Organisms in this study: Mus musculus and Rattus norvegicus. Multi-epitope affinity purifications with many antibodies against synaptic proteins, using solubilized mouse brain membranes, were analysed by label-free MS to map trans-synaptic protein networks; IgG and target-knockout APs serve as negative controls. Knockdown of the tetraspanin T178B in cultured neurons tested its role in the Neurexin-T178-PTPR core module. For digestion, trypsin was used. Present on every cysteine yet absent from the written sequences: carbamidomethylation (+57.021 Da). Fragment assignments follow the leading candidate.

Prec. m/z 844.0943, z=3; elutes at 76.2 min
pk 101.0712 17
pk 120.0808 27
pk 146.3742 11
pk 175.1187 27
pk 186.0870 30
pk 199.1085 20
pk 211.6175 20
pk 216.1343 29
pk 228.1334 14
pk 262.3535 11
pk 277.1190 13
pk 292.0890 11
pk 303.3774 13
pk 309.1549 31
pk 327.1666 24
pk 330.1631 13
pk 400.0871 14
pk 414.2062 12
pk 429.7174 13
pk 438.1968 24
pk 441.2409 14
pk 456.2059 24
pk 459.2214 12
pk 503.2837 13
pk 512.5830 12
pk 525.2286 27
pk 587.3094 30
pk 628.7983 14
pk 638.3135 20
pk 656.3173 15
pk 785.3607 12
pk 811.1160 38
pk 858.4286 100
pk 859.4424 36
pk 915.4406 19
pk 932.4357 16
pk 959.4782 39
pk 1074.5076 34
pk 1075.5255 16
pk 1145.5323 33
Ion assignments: y1+ +R (175.1187), y5+ (587.3094), y8+ +PSS (858.4286), y8++ (429.7174), y9+ +T (959.4782), y10+ +D (1074.5076), y11+ +A (1145.5323), b2+ +[Formyl]-IG (199.1085), b3+ +Q (327.1666), b4+ +E (456.2059), b6+ +SL (656.3173), b7+ +E (785.3607), b8+ +F (932.4357), y12-NH3++ (628.7983), b3-H2O+ (309.1549), b4-H2O+ (438.1968), b5-H2O+ (525.2286), b6-H2O+ (638.3135), GQ internal (186.0870), VQ internal (228.1334), EF internal (277.1190), ESL internal (330.1631), LEFI internal (503.2837), immonium Q (101.0712), immonium F (120.0808)
Interpretation: [Formyl]-IGQESLEFILVQADTPSSPSIDR, probability 0.90
Monoisotopic mass: 2529.2599 Da
Share of listed intensity explained: 70%
Bond coverage: 12 of 22
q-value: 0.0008